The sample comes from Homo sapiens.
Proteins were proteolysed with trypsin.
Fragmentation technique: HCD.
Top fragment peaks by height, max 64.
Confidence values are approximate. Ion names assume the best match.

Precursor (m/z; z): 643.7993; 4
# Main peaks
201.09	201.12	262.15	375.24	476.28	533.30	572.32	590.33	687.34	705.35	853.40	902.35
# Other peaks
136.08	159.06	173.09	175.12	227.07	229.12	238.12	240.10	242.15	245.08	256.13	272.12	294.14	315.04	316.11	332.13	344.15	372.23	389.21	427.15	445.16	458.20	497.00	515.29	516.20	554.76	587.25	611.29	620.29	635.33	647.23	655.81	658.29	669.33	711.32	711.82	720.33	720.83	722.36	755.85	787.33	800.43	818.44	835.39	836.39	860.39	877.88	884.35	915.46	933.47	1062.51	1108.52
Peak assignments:
175.12 → y1
262.15 → y2
375.24 → y3
476.28 → y4
533.30 → y5
590.33 → y6
705.35 → y7
818.44 → y8
933.47 → y9
1062.51 → y10
242.15 → b2
635.33 → b5
722.36 → b6
853.40 → b7
1108.52 → b10
554.76 → b10²⁺
620.29 → b11²⁺
655.81 → b12²⁺
720.33 → b13²⁺
755.85 → b14²⁺
877.88 → b16²⁺
515.29 → y5-H2O
572.32 → y6-H2O
687.34 → y7-H2O
800.43 → y8-H2O
915.46 → y9-H2O
835.39 → b7-H2O
611.29 → b11-H2O²⁺
711.32 → b13-H2O²⁺
711.82 → b13-NH3²⁺
173.09 → int(AE-CO)
201.09 → int(AE)
201.12 → int(LS)
227.07 → int(ED-H2O)
229.12 → int(DL)
238.12 → int(PGT-H2O)
245.08 → int(ED)
256.13 → int(PGT)
272.12 → int(AEA)
316.11 → int(AED)
332.13 → int(MAE)
344.15 → int(DLD)
445.16 → int(EAED)
458.20 → int(PGTMA)
587.25 → int(PGTMAE)
720.83 → b13²⁺ iso1
Call: LQQHQSMPGTMAEAEDLDGGTLSR (0.99)
Modifications: none
Formula: C104H170N32O40S2
Monoisotopic mass: 2571.1694 Da
Share of listed intensity explained: 87%
Backbone bonds with an ion: 18 of 23
Protein match: Exocyst complex component 1 (EXOC1, Q9NV70)
Protein's organism: Homo sapiens
Residues the ladder does not order: L1-Q2, Q3-Q5, P8-T10